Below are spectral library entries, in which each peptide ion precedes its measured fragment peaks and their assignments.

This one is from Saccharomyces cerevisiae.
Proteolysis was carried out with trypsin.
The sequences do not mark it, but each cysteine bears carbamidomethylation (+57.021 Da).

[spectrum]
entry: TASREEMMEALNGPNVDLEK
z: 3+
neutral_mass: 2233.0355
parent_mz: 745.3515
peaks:
276.156; 245 <y_2>
399.717; 65
407.719; 88 <y_7^2+>
456.229; 63
475.731; 64
501.115; 74
504.263; 140 <y_4>
518.214; 70
524.216; 146 <b_9-18^2+>
533.216; 539 <b_9^2+>
533.726; 81 <b_9^2+ isotope>
545.737; 75
553.780; 72
554.743; 93
560.232; 59 <b_10-17^2+>
568.735; 999 <b_10^2+>
576.874; 63
585.309; 86 <y_11^2+>
585.811; 105 <y_11^2+ isotope>
611.785; 92
617.865; 67
617.881; 63
627.280; 76
633.258; 57
640.824; 76 <y_12-18^2+>
642.321; 58
645.754; 93
648.052; 93
674.303; 131 <b_6>
682.289; 60 <b_12^2+>
682.804; 89
690.288; 69
702.805; 63
710.340; 72
710.807; 204 <b_13^2+>
739.346; 554 <precursor-18^3+>
741.014; 63
747.662; 136
748.379; 60
749.600; 62
770.038; 83
805.348; 267 <b_7>
807.360; 101 <b_15-18^2+>
814.427; 214
814.432; 264 <y_7>
815.419; 225
816.850; 62
866.387; 69
871.448; 723 <y_8>
936.394; 118 <b_8>
958.473; 82
968.461; 65 <y_9-17>
970.469; 64
985.487; 757 <y_9>
991.444; 76
1065.416; 88 <b_9>
1081.551; 220 <y_10-17>
1098.578; 283 <y_10>
1136.472; 209 <b_10>
1137.490; 74 <b_10 isotope>
1231.536; 410 <b_11-18>
1249.551; 499 <b_11>
1250.532; 175
2216.023; 668
Chance of being right: 0.99